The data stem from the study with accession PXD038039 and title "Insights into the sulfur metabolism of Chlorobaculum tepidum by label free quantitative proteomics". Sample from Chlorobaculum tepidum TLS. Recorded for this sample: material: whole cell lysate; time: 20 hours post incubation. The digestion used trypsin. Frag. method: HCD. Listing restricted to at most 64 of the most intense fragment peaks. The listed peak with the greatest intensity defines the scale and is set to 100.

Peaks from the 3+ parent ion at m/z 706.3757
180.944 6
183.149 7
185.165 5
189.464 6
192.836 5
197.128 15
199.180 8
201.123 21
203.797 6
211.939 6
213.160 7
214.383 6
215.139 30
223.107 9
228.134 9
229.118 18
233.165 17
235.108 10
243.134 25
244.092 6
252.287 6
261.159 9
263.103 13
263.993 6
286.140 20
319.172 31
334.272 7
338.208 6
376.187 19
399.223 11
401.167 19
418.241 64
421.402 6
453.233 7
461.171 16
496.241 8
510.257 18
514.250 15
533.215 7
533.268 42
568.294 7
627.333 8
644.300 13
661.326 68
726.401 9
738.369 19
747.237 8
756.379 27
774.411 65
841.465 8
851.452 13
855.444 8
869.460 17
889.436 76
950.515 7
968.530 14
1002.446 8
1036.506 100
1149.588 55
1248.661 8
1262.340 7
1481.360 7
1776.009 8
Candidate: ELLDGLDLVLFDIQDVGSR (99%)
Modified residues: none; Theoretical neutral mass: 2116.1052 Da; Mass error: +0.0 ppm; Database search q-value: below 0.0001; Organism: Chlorobaculum tepidum; Precursor neutral mass: 2116.105 Da; Order not shown by the fragments: E1-L2, L3-D7, G17-R19
What each peak is: 319.172 is y3 | 418.241 is y4 | 533.268 is y5 | 661.326 is y6 | 774.411 is y7 | 889.436 is y8 | 1036.506 is y9 | 1149.588 is y10 | 1248.661 is y11 | 243.134 is b2 | 756.379 is b7 | 869.460 is b8 | 968.530 is b9 | 644.300 is y6-NH3 | 338.208 is b3-H2O | 453.233 is b4-H2O | 510.257 is b5-H2O | 738.369 is b7-H2O | 851.452 is b8-H2O | 950.515 is b9-H2O | 215.139 is a2 | 841.465 is a8 | 185.165 is internal-LV-CO | 201.123 is internal-LD-CO | 213.160 is internal-LV | 229.118 is internal-LD | 233.165 is internal-LF-CO | 235.108 is internal-FD-CO | 244.092 is internal-QD | 261.159 is internal-LF | 263.103 is internal-FD | 286.140 is internal-LDG | 376.187 is internal-LFD | 399.223 is internal-LLDG | 401.167 is internal-DGLD